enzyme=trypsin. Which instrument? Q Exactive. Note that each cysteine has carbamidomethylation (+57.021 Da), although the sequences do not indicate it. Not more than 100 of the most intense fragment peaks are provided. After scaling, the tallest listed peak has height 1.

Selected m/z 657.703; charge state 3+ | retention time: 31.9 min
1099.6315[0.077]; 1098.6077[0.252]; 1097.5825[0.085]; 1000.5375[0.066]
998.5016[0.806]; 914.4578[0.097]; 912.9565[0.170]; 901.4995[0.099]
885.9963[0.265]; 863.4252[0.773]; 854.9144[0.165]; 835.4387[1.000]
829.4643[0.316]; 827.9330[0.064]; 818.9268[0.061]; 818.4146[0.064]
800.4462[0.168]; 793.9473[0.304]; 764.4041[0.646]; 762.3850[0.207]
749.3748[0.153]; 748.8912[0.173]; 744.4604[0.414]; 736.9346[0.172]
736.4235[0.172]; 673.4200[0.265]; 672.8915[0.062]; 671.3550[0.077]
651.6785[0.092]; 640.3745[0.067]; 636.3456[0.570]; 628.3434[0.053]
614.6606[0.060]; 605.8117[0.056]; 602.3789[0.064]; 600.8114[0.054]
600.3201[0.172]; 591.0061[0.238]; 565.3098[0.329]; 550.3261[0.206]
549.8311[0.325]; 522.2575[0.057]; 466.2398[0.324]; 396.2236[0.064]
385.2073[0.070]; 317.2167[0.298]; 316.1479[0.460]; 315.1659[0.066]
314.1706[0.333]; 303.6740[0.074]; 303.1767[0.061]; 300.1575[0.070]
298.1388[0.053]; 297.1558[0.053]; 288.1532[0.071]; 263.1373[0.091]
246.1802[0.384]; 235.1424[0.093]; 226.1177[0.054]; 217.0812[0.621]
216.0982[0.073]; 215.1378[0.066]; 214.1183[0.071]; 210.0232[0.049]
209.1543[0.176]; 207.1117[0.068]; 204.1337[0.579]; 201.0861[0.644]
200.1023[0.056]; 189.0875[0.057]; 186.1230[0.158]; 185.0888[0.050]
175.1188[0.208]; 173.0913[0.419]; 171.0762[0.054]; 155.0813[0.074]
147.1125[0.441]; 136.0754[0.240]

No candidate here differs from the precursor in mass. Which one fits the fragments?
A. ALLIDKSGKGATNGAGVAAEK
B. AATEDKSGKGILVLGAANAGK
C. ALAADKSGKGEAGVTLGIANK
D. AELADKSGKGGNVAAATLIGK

Choice D, AELADKSGKGGNVAAATLIGK.

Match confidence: confident
Peak assignments: 147.1125 y(1); 204.1337 y(2); 317.2167 y(3); 602.3789 y(6); 673.4200 y(7); 744.4604 y(8); 736.4235 y(16)++; 793.9473 y(17)++; 829.4643 y(18)++; 885.9963 y(19)++; 591.0061 y(19)+++; 201.0861 b(2); 314.1706 b(3); 385.2073 b(4); 827.9330 b(18)++; 186.1230 y(2)-H2O; 605.8117 b(13)-NH3++; 762.3850 b(17)-H2O++; 818.9268 b(18)-H2O++; 173.0913 a(2); 214.1183 internal-AAA; 315.1659 internal-ADK
Looks chimeric with: TDVYAQAVYQR/2 at m/z 657.33, with 175.1188 y(1); 217.0812 b(2); 303.1767 y(2); 316.1479 b(3); 466.2398 y(3); 565.3098 y(4); 636.3456 y(5); 764.4041 y(6); 835.4387 y(7); 998.5016 y(8)